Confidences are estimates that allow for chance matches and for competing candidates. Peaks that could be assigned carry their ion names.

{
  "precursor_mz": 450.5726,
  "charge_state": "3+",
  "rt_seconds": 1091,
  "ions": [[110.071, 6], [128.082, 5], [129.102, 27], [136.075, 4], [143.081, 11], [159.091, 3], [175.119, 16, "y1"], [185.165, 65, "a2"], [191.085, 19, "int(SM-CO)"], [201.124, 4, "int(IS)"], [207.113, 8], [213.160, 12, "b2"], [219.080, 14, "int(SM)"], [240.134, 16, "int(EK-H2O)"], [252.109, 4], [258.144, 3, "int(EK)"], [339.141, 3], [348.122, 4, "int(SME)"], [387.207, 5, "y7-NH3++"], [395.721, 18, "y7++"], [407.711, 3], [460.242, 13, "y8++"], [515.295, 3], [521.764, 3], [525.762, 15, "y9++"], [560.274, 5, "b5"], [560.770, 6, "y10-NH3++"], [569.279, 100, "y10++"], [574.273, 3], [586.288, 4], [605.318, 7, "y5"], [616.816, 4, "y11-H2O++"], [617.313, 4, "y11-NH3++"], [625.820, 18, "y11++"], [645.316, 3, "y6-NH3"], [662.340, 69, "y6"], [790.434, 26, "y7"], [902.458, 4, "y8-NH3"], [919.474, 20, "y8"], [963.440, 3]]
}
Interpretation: VISMEKGGNMKR
Estimated probability: 99%
Modified residues: none
Molecular formula: C55H100N18O17S2
Monoisotopic mass: 1348.6955 Da
Mass error: +0.3 ppm
Measured neutral mass: 1348.696 Da
Stretches of unproven order: G8-K11

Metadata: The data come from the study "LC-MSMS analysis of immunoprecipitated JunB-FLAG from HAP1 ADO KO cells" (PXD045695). Sample species: Homo sapiens. The sample: strain: HAP1; material: cells; genotype: ADO knockout, transfected with JUNB-FLAG plasmid; health: chronic myelogenous leukemia derived cell line; treatment: non-targeting control siRNA; dose: 25 nM siRNA; medium: IMDM; extract: JUNB-FLAG immunoprecipitation (Flag-Trap), Arg-C digest. Spectra were recorded on Orbitrap Eclipse using HCD fragmentation.